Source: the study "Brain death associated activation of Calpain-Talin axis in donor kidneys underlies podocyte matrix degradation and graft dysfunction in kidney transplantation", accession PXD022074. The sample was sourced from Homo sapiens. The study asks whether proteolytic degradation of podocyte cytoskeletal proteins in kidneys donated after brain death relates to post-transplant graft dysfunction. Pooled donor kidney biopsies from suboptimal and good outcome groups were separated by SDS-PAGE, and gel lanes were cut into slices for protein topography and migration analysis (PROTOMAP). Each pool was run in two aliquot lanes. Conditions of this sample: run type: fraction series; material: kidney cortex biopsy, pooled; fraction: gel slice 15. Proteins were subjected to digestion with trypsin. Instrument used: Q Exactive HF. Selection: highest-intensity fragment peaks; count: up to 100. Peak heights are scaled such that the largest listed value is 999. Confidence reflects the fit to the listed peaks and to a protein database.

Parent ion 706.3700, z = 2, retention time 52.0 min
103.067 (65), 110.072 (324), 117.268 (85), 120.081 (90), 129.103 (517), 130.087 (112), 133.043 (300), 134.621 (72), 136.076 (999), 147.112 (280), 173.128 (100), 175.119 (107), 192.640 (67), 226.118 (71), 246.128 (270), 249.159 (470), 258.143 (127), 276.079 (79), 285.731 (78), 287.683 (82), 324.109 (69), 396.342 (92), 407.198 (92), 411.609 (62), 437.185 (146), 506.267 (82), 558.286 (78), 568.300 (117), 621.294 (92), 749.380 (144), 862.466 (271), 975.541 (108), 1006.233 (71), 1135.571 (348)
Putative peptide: YLC[+57.0215]ILKDVMEK
Match probability: 99%
Mods: carbamidomethylation on C3; Precursor error: +0.2 ppm; Intensity explained: 69%; Cleavages seen: 8 of 10; From protein: Quinone oxidoreductase-like protein 1 (CRYZL1, O95825); Residues: 300-310; Neutral mass: 1410.725 Da
Ions assigned: 129.103 -> y1-H2O, 130.087 -> y1-NH3, 133.043 -> imm C(cam), 136.076 -> imm Y, 147.112 -> y1, 249.159 -> a2, 258.143 -> y2-H2O, 407.198 -> y3, 437.185 -> b3, 506.267 -> y4, 568.300 -> y9++, 621.294 -> y5, 749.380 -> y6, 862.466 -> y7, 975.541 -> y8, 1135.571 -> y9